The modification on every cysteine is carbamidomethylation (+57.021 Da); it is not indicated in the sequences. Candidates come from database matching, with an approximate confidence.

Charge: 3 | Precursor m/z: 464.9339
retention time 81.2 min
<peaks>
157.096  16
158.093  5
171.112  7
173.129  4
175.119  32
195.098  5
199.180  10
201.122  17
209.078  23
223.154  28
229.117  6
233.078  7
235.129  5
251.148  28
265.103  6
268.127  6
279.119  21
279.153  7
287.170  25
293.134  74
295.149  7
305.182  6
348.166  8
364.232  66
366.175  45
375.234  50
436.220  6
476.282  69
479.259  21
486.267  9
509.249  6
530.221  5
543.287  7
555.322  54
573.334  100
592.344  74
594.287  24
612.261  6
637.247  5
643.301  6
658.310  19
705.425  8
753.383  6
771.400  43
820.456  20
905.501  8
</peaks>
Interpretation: none found
Neutral mass: 1391.780 Da

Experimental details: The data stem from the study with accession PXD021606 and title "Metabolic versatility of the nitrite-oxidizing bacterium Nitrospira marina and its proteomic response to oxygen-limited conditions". The biological material was derived from Nitrospira marina Nb-295. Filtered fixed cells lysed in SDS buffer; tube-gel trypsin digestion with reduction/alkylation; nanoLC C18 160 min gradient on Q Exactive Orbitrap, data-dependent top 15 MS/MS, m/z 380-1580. Experimental condition: strain: Nb-295; material: cells. Peptides were produced with trypsin as the protease. The data come from Q Exactive.